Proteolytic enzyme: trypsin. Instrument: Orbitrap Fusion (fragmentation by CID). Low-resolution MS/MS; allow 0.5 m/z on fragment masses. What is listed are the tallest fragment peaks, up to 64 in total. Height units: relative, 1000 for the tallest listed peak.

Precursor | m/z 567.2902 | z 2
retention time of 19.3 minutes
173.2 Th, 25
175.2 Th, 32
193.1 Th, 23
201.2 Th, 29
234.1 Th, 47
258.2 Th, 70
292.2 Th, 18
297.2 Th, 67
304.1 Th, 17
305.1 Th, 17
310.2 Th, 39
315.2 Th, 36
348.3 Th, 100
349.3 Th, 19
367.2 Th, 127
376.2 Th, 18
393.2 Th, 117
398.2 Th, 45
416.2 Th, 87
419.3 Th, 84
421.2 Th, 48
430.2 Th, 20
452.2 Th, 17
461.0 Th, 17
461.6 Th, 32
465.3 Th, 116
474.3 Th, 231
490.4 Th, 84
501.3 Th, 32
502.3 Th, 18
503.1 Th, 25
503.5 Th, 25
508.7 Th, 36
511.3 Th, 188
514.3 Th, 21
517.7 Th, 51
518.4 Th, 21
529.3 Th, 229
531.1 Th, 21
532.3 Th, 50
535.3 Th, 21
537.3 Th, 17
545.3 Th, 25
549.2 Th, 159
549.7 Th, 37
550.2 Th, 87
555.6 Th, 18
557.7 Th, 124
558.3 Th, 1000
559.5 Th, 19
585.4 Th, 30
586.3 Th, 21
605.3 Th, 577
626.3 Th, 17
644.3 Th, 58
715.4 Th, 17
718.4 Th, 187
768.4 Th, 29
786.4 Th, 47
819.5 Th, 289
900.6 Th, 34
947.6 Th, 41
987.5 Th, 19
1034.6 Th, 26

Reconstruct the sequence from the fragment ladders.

Precursor record: m/z 567.2902 | charge 2+ | neutral mass 1132.566 Da.

From the C-terminus, the y series, with water plus one proton (19.018) as its origin:
y2 234.1: +215.1 = a gap that may be K/Q + S, or N + T (this step gives no order)
y3 348.3: +114.2 = N
y4 419.3: +71.0 = A
y5 490.4: +71.1 = A
y6 605.3: +114.9 = D
y7 718.4: +113.1 = L/I
y8 819.5: +101.1 = T
y9 947.6: +128.1 = K/Q
y10 1034.6: +87.0 = S
MH+ minus the last y ion: 99.0 = V

b series read N-terminus first; origin at a proton (1.007):
b ion 315.2: +314.2 = a gap that may be K/Q + W (this step gives no order)
b ion 416.2: +101.0 = T
b ion 529.3: +113.1 = L/I
b ion 644.3: +115.0 = D
b ion 715.4: +71.1 = A
b ion 786.4: +71.0 = A
b ion 900.6: +114.2 = N
b ion 987.5: +86.9 = S
The whole peptide (MH+ - H2O) lies 128.1 above the last b ion, matching K/Q

The matched peptide reads VSQTIDAANSK and has a calculated mass of 1132.572 Da. Note that the steps do not separate L from I or K from Q.

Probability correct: 99%
Labelled peaks: 234.1 y2, 297.2 b3-H2O, 315.2 b3, 348.3 y3, 398.2 b4-H2O, 416.2 b4, 419.3 y4, 465.3 y9-H2O++, 474.3 y9++, 490.4 y5, 501.3 a5, 511.3 b5-H2O, 529.3 b5, 558.3 p-H2O++, 605.3 y6, 644.3 b6, 715.4 b7, 718.4 y7, 768.4 b8-H2O, 786.4 b8, 819.5 y8, 900.6 b9, 947.6 y9, 987.5 b10, 1034.6 y10